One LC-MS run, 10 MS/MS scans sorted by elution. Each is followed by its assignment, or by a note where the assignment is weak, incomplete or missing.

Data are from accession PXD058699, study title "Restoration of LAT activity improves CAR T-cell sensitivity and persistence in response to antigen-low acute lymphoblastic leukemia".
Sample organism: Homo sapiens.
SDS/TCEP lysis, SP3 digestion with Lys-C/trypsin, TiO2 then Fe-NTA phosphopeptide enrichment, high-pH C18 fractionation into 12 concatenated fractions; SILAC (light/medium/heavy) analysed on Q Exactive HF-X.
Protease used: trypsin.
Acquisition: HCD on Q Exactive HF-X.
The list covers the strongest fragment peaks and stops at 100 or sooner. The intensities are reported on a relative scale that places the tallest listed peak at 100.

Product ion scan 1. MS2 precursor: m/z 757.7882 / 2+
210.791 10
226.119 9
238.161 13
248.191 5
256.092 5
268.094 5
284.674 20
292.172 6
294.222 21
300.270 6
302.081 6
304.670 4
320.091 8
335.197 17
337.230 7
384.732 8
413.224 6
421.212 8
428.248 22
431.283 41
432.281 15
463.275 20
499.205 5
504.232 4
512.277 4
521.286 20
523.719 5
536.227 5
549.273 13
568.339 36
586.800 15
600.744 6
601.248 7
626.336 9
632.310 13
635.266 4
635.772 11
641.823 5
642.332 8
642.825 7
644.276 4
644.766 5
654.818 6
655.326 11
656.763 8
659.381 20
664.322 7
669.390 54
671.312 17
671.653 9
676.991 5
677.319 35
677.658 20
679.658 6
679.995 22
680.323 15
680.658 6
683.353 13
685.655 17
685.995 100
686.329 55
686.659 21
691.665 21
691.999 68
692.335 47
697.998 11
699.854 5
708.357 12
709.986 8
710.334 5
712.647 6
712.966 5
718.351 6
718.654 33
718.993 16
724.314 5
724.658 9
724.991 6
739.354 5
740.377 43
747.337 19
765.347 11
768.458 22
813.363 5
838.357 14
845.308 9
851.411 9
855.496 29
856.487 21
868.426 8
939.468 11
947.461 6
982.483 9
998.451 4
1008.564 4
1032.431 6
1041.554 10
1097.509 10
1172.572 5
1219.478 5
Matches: {"DGM[Oxidation]DNQGGYGS[Phospho]VGR[Label:13C(6)]": "90%"}
Mass error: +1.2 ppm
Share of listed intensity explained: 12%
Protein's organism: Homo sapiens
Observed mass: 1513.562 Da
Identified fragments: 740.377 [y8-H3PO4], 463.275 [y5-H3PO4], 838.357 [y8], 238.161 [y2], 683.353 [y7-H3PO4], 1097.509 [y11-H3PO4], 626.336 [y6-H3PO4], 982.483 [y10-H3PO4], 320.091 [b3], 337.230 [y3], 302.081 [b3-H2O], 724.314 [y6], 256.092 [b3-CH4SO], 504.232 [y4]

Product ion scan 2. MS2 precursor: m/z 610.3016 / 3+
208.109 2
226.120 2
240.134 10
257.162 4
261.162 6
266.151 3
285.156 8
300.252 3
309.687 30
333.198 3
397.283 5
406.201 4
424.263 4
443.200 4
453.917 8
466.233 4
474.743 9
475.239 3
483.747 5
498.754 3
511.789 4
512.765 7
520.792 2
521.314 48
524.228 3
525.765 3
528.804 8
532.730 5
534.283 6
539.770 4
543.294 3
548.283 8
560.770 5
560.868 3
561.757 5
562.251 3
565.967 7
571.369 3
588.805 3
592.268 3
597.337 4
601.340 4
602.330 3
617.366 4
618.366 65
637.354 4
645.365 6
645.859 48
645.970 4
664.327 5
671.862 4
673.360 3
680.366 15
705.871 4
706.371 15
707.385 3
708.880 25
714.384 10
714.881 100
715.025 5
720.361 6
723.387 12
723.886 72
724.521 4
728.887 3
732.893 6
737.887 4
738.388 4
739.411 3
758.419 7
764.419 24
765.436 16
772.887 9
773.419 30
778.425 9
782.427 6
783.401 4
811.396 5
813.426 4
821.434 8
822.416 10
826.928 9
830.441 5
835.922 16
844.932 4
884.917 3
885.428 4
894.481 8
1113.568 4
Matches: {"ANVSS[Phospho]PHR[Label:13C(6)]EFPPATAR[Label:13C(6)]": "98%"}
Mass error: +0.5 ppm
Share of listed intensity explained: 48%
Protein's organism: Homo sapiens
Observed mass: 1827.883 Da
Identified fragments: 723.886 [y13-H3PO4++], 618.366 [y6], 521.314 [y5], 645.859 [y11++], 773.419 [y14-H3PO4++], 309.687 [y6++], 765.436 [y7], 680.366 [y12-H3PO4++], 822.416 [y14++], 772.887 [y13++], 285.156 [b3], 894.481 [y8], 528.804 [y9++], 720.361 [y12-H2O++], 261.162 [y5++], 532.730 [b9++], 830.441 [y15-H3PO4++], 483.747 [b9-H3PO4++], 601.340 [y6-NH3], 1113.568 [b10-H3PO4], 257.162 [a3], 597.337 [y10++], 637.354 [y11-NH3++], 424.263 [y4], 266.151 [int. PPA], 524.228 [b9-NH3++]

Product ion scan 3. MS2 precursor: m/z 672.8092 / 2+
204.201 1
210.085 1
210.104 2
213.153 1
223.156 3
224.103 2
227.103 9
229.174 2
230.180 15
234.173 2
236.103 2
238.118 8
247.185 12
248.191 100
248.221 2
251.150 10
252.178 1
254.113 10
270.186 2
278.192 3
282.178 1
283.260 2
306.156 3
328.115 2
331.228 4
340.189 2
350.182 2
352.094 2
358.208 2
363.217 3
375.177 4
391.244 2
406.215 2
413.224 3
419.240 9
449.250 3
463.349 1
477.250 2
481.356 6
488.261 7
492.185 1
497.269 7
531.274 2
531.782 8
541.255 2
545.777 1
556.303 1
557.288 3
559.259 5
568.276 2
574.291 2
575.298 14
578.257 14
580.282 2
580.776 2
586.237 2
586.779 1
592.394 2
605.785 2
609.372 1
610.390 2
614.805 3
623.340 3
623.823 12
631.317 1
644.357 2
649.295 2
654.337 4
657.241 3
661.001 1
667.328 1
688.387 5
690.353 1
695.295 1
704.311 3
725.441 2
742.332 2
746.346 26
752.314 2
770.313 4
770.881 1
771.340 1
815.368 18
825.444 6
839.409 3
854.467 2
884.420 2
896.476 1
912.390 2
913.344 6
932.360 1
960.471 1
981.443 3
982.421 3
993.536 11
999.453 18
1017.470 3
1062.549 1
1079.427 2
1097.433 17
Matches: {"SPS[Phospho]PAHLPDDPK[Label:2H(4)]": "98%"}
Mass error: -1.6 ppm
Share of listed intensity explained: 58%
Protein's organism: Homo sapiens
Observed mass: 1343.604 Da
Identified fragments: 248.191 [y2], 999.453 [b10-H3PO4], 1097.433 [b10], 230.180 [y2-H2O], 575.298 [y5], 623.823 [parent-H3PO4++], 993.536 [y9], 251.150 [int. HL], 254.113 [b3-H3PO4], 419.240 [int. PAHL], 531.782 [y10-H3PO4++], 497.269 [y9++], 488.261 [y9-H2O++], 825.444 [y7], 688.387 [y6], 559.259 [b6-H3PO4], 770.313 [b7], 306.156 [int. PAH], 657.241 [b6], 223.156 [int. HL-CO], 413.224 [y7++], 982.421 [b9], 363.217 [y3], 557.288 [y5-H2O], 328.115 [int. PDD], 352.094 [b3], 1079.427 [b10-H2O], 752.314 [b7-H2O], 742.332 [a7], 580.776 [y10++], 884.420 [b9-H3PO4], 1062.549 [y10-H3PO4], 896.476 [y8]

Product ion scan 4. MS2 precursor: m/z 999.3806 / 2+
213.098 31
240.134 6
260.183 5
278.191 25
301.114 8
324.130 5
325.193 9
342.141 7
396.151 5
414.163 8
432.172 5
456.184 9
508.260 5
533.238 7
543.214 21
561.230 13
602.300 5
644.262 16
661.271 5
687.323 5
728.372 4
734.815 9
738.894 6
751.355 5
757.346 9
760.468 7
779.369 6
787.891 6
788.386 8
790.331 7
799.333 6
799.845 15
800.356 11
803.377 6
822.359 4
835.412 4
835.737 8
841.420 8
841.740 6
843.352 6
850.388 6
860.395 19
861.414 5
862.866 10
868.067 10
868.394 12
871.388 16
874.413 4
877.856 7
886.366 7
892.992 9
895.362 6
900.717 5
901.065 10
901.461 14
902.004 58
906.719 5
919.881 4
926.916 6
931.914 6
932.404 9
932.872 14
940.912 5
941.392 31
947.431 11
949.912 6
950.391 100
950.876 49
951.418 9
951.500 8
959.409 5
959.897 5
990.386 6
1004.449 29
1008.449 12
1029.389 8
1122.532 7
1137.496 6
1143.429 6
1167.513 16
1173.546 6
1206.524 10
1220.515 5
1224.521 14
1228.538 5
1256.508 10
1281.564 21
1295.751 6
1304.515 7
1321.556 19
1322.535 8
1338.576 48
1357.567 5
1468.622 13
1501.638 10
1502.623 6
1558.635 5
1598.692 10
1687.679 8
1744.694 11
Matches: {"AGSSEFDS[Phospho]EHNLTSNEGH": "95%"}
Mass error: +1.5 ppm
Share of listed intensity explained: 34%
Protein's organism: Homo sapiens
Observed mass: 1996.747 Da
Identified fragments: 950.391 [parent-H3PO4++], 213.098 [y2], 543.214 [y5], 1321.556 [y12-H3PO4], 644.262 [y6], 871.388 [y8], 561.230 [b6-H2O], 1468.622 [y13-H3PO4], 1008.449 [y9], 1744.694 [b17-H3PO4], 1256.508 [b12-H3PO4], 1206.524 [y11-H3PO4], 456.184 [y4], 757.346 [y7], 734.815 [y13-H3PO4++], 301.114 [int. NEG], 1029.389 [b10-H3PO4], 414.163 [b5-H2O], 1687.679 [b16-H3PO4], 342.141 [y3], 886.366 [y16-H3PO4++], 1143.429 [b11-H3PO4], 799.333 [y14-H3PO4++], 1137.496 [y10], 324.130 [y3-H2O], 432.172 [b5], 1357.567 [b13-H3PO4], 661.271 [y12-H3PO4++], 1558.635 [b15-H3PO4]

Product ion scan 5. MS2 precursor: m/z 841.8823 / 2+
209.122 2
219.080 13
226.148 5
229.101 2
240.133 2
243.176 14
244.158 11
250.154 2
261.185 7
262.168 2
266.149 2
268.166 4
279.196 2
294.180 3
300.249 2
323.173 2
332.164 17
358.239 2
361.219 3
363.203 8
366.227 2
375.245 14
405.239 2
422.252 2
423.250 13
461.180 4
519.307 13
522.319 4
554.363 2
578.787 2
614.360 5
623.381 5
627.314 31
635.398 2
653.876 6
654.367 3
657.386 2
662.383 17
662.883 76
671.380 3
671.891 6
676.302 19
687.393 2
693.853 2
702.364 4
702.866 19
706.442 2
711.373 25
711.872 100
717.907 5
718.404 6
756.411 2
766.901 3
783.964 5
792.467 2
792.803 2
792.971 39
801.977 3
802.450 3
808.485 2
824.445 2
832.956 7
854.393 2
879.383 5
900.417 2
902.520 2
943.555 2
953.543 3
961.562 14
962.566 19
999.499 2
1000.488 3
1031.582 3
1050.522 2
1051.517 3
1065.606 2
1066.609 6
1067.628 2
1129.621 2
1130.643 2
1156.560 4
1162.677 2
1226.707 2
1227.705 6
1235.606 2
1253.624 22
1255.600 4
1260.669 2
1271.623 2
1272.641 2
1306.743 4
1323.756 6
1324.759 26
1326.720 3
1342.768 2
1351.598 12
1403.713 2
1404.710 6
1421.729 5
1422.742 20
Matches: {"M[Oxidation]ALPPQEDATAS[Phospho]PPR[Label:13C(6)]": "55%", "M[Oxidation]ALPPQEDAT[Phospho]ASPPR[Label:13C(6)]": "5%"}
The site of the modification is ambiguous.
Observed mass: 1681.750 Da
Identified fragments under the best match: 627.314 [y12-H3PO4++], 1253.624 [y12-H3PO4], 676.302 [y12++], 332.164 [b3], 375.245 [y3], 219.080 [b2], 1351.598 [y12], 1156.560 [y11-H3PO4], 268.166 [b3-CH4SO], 578.787 [y11-H3PO4++], 687.393 [y7-H3PO4]

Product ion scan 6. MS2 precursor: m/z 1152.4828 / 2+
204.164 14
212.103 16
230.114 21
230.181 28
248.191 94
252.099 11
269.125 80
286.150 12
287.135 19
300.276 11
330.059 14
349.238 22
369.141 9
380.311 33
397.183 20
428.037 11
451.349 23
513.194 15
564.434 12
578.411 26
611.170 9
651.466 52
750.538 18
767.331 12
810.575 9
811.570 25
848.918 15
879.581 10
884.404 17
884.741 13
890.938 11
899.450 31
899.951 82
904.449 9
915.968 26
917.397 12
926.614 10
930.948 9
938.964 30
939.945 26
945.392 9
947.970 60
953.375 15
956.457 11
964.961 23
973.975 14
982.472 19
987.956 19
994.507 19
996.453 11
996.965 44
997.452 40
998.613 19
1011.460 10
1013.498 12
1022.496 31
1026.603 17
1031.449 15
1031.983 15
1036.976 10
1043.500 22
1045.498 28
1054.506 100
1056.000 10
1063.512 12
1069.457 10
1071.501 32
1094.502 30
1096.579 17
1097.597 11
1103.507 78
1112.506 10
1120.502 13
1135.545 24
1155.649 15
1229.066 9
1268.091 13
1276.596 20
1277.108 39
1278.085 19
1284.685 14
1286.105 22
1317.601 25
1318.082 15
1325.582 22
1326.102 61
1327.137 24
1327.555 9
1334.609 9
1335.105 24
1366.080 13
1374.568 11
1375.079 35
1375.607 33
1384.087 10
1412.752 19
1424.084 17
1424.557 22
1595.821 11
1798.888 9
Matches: {"SGS[Phospho]PSDNS[Phospho]GAEEM[Oxidation]EVSLAK[Label:2H(4)]PK[Label:2H(4)]": "55%", "S[Phospho]GSPSDNS[Phospho]GAEEM[Oxidation]EVSLAK[Label:2H(4)]PK[Label:2H(4)]": "40%"}
The site of the modification is ambiguous.
Protein's organism: Homo sapiens
Observed mass: 2302.951 Da
Identified fragments under the best match: 248.191 [y2], 1103.507 [parent-H3PO4++], 947.970 [y18-H3PO4++], 651.466 [y6], 996.965 [y18++], 380.311 [y3], 899.450 [y17-H3PO4++], 230.181 [y2-H2O], 451.349 [y4], 964.961 [y18-CH4SO++], 1412.752 [y13], 987.956 [y18-H2O++], 750.538 [y7], 1026.603 [y9], 513.194 [b6-H3PO4], 1155.649 [y10], 1284.685 [y11], 564.434 [y5], 1595.821 [y15-H3PO4], 879.581 [y8], 611.170 [b6]

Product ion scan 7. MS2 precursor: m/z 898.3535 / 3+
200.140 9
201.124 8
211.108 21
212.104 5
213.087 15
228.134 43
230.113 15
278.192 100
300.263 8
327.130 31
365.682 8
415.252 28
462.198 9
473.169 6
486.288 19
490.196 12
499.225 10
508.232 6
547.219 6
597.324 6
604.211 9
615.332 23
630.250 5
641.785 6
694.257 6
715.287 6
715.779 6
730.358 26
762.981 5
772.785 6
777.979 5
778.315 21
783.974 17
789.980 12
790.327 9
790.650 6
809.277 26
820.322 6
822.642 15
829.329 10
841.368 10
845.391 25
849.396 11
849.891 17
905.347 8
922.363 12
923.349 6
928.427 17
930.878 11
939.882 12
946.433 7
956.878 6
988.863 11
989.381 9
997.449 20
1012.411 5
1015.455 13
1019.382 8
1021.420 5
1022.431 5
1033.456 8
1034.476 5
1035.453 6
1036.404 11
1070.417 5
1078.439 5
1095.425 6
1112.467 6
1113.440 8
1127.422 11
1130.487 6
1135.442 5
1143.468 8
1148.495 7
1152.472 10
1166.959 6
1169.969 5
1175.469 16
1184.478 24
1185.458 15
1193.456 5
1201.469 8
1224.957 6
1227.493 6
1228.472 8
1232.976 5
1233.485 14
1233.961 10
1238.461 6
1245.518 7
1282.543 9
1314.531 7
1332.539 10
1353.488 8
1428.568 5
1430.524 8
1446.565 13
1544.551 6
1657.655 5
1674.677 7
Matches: {"INPDNYGM[Oxidation]DLNSDDS[Phospho]TDDEAHPR[Label:13C(6)]": "75%", "INPDNYGM[Oxidation]DLNSDDST[Phospho]DDEAHPR[Label:13C(6)]": "25%"}
The site of the modification is ambiguous.
Protein's organism: Homo sapiens
Observed mass: 2692.039 Da
Identified fragments under the best match: 278.192 [y2], 228.134 [b2], 327.130 [int. NPD], 415.252 [y3], 730.358 [y6], 845.391 [y7], 1184.478 [y21-H3PO4++], 615.332 [y5], 211.108 [b2-NH3], 486.288 [y4], 928.427 [y8-H2O], 213.087 [int. PD], 822.642 [y21+++], 1015.455 [y9-H3PO4], 1446.565 [y13-H3PO4], 490.196 [int. PDNY], 939.882 [y17-H3PO4++], 988.863 [y17++], 1036.404 [b9], 1127.422 [y19++], 829.329 [y14++], 1332.539 [b12-H2O], 200.140 [a2], 1228.472 [y10], 1113.440 [y9], 365.682 [y6++], 1430.524 [y12], 1019.382 [b9-NH3], 946.433 [y8], 1245.518 [b11-H2O], 1674.677 [y15-H3PO4], 547.219 [int. PDNYG], 1544.551 [y13], 694.257 [int. PDNYGM[Oxidation]], 597.324 [y5-H2O], 772.785 [y13++], 1095.425 [y9-H2O], 1224.957 [y21-NH3++], 508.232 [y9-H3PO4++], 1130.487 [y10-H3PO4], 820.322 [y14-H2O++], 1078.439 [y19-H3PO4++], 1021.420 [y18-H3PO4++], 1070.417 [y18++], 1657.655 [y14], 212.104 [int. NP]

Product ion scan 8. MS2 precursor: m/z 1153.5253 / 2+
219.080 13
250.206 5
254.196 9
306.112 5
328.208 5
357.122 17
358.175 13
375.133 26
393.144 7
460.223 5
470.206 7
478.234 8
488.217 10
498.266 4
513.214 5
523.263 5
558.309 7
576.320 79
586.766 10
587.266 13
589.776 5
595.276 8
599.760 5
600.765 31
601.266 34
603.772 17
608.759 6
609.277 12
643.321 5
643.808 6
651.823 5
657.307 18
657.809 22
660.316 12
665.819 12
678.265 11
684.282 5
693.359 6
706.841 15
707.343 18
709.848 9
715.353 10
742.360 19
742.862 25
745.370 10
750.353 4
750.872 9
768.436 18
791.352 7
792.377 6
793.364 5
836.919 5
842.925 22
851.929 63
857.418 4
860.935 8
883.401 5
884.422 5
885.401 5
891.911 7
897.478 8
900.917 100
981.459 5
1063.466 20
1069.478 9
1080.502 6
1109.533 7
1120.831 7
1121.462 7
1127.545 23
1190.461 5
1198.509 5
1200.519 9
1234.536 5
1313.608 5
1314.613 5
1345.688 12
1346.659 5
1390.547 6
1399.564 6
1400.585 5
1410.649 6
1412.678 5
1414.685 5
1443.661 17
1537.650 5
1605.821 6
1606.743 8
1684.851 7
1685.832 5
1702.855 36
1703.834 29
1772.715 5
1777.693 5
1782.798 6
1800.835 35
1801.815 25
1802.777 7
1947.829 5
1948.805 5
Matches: {"SMSSIPPYPASSLASSS[Phospho]PPGSGR[Label:13C(6)]": "35%", "SMSSIPPYPASSLAS[Phospho]SSPPGSGR[Label:13C(6)]": "30%", "SMSSIPPYPASS[Phospho]LASSSPPGSGR[Label:13C(6)]": "10%", "SMSSIPPYPASSLASS[Phospho]SPPGSGR[Label:13C(6)]": "10%"}
The site of the modification is ambiguous.
Protein's organism: Homo sapiens
Observed mass: 2305.036 Da
Identified fragments under the best match: 900.917 [y18++], 576.320 [y6], 851.929 [y18-H3PO4++], 1702.855 [y18-H3PO4], 1800.835 [y18], 375.133 [b4-H2O], 1443.661 [y15], 358.175 [int. PPY], 219.080 [b2], 1345.688 [y15-H3PO4], 488.217 [b5-H2O], 891.911 [y18-H2O++], 558.309 [y6-H2O], 393.144 [b4], 1782.798 [y18-H2O], 306.112 [b3]

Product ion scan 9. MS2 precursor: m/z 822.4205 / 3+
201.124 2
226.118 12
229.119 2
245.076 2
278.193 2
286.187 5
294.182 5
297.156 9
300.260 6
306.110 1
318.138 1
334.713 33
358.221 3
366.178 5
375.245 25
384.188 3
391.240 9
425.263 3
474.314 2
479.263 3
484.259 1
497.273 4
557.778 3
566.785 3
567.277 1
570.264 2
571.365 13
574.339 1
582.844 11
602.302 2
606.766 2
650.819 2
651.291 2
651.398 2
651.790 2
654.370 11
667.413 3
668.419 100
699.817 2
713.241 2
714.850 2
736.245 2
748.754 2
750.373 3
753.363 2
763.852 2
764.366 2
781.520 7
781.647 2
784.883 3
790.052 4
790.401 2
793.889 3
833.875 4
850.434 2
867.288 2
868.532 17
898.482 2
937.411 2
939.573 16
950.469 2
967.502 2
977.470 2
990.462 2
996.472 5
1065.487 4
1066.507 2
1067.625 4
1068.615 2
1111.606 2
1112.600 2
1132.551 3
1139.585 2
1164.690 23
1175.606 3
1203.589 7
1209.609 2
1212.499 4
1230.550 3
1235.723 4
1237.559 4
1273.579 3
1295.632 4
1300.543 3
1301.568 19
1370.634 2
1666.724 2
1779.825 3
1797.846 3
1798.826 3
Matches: {"VER[Label:13C(6)]PPS[Phospho]PFSM[Oxidation]APQASLPPVPPR[Label:13C(6)]": "99%"}
Mass error: +0.8 ppm
Share of listed intensity explained: 80%
Protein's organism: Homo sapiens
Observed mass: 2464.240 Da
Identified fragments: 668.419 [y6], 334.713 [y6++], 375.245 [y3], 1164.690 [y11], 1301.568 [b11], 868.532 [y8], 939.573 [y9], 571.365 [y5], 226.118 [int. PQ], 582.844 [y11++], 654.370 [b6-H3PO4], 391.240 [b3], 297.156 [int. APQ], 1203.589 [b11-H3PO4], 294.182 [int. PPV], 996.472 [b8], 286.187 [y5++], 1067.625 [y10], 1065.487 [b9-H2O], 497.273 [int. PQASL], 1235.723 [y12], 833.875 [b15-H2O++], 384.188 [int. PQAS], 1779.825 [b16-H2O], 1273.579 [a11], 1230.550 [b10], 566.785 [b10-H3PO4++], 750.373 [b14-H3PO4++], 358.221 [y3-NH3], 1797.846 [b16], 1132.551 [b10-H3PO4], 793.889 [b15-H3PO4++], 278.193 [y2], 651.398 [y6-NH3], 650.819 [b12-H3PO4++], 602.302 [b11-H3PO4++], 229.119 [b2], 651.790 [b11++ iso1], 898.482 [b8-H3PO4], 763.852 [b13++], 651.291 [b11++], 1666.724 [b15-H2O], 606.766 [b10-H2O++], 201.124 [a2], 850.434 [b16-H3PO4++], 474.314 [y4], 699.817 [b12++], 714.850 [b13-H3PO4++], 574.339 [y11-NH3++], 306.110 [int. SM[Oxidation]A]

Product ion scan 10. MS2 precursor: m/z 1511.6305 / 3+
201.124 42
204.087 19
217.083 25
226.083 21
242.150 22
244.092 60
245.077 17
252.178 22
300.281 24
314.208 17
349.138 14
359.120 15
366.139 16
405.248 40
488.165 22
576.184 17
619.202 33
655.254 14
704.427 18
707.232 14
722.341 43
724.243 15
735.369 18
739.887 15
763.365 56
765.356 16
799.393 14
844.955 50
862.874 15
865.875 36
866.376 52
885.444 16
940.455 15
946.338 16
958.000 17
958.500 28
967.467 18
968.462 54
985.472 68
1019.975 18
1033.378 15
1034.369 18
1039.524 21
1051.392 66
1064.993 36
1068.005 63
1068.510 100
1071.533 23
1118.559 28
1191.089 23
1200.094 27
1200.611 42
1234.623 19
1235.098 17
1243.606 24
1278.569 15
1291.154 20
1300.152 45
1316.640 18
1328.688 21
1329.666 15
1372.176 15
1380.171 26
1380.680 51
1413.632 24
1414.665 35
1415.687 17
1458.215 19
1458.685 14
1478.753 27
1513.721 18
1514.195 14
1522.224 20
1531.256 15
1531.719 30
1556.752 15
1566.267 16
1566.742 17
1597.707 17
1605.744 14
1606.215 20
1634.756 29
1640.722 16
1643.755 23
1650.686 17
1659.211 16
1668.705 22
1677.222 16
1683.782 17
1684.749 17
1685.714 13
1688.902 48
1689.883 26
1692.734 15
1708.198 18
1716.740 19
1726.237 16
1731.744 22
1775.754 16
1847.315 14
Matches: {"SLLQENNWPPHR[Label:13C(6)]PIPEYGTYSLC[Carbamidomethyl]S[Phospho]SQSSS[Phospho]PTEMDENES": "20%", "SLLQENNWPPHR[Label:13C(6)]PIPEYGTYSLC[Carbamidomethyl]SS[Phospho]QS[Phospho]SSPTEMDENES": "15%", "SLLQENNWPPHR[Label:13C(6)]PIPEYGTYSLC[Carbamidomethyl]SS[Phospho]QSSS[Phospho]PTEMDENES": "15%", "SLLQENNWPPHR[Label:13C(6)]PIPEYGTYSLC[Carbamidomethyl]S[Phospho]SQS[Phospho]SSPTEMDENES": "15%"}
The site of the modification is ambiguous.
Observed mass: 4531.870 Da
Identified fragments under the best match: 985.472 [b8], 1051.392 [y9], 968.462 [b8-NH3], 1380.680 [b23++ iso1], 844.955 [b14++], 1688.902 [b14], 1300.152 [b22++], 201.124 [b2], 1414.665 [b24-H3PO4++], 958.500 [b16++ iso1], 1118.559 [b19++], 1478.753 [b12], 1200.094 [b20++], 1380.171 [b23++], 217.083 [y2-H2O], 1243.606 [b21++], 1191.089 [b20-H2O++], 488.165 [int. DENE], 1039.524 [b17++], 1606.215 [b27-NH3++], 1522.224 [b26-H3PO4++], 1291.154 [b22-H2O++], 1458.215 [b25-H3PO4++], 1234.623 [b21-H2O++], 1316.640 [b11], 704.427 [int. PPHR[Label:13C(6)]PI], 967.467 [b8-H2O], 1034.369 [y9-NH3], 576.184 [y5-NH3], 1235.098 [b21-NH3++], 314.208 [b3], 958.000 [b16++], 1677.222 [y29-H3PO4++], 724.243 [y6], 1692.734 [b29-H3PO4++], 359.120 [int. DEN], 739.887 [b12++], 1033.378 [y9-H2O], 799.393 [b7], 1605.744 [b27-H2O++], 707.232 [y6-NH3], 349.138 [y3]